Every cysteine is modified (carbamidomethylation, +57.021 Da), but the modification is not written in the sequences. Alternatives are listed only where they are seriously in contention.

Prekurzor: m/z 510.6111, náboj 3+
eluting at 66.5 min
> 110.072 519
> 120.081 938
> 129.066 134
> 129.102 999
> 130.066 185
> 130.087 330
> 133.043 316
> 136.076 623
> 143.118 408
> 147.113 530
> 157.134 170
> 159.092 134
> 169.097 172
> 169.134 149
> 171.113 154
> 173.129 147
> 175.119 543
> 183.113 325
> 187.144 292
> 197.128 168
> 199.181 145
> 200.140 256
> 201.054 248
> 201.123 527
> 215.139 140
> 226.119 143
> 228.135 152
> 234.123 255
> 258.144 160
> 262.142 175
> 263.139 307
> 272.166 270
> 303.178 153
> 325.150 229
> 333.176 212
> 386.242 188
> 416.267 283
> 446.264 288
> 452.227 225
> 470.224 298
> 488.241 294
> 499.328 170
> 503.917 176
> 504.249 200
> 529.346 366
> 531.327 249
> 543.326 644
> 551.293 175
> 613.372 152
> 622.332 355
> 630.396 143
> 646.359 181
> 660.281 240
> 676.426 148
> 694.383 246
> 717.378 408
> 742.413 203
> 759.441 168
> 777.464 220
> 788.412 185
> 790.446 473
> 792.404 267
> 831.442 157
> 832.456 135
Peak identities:
129.102 → y1-H2O+
147.113 → y1+
717.378 → y7+
130.087 → y1-NH3+
446.264 → y4+
333.176 → y3+
742.413 → b7+
386.242 → b4+
788.412 → y8+
262.142 → y2+
499.328 → b5+
613.372 → b6+
Proposed peptide: KSGLINEAGDVLADK
How sure: secure
Mods: none
Molecular formula: C65H112N18O24
Mass error: +1.2 ppm
Explained intensity: 22%
Protein: 13 kDa hemolymph protein c (Q7YWD0)
Species: Tenebrio molitor
Neutral mass: 1528.811 Da
Residues whose order the peaks leave open: K1-L4, G9-V11

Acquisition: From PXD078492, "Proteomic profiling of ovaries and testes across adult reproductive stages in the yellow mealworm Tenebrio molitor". The sample originates from Tenebrio molitor. Proteins were cut into peptides with trypsin. Tandem mass spectra were obtained on Q Exactive HF by means of HCD fragmentation.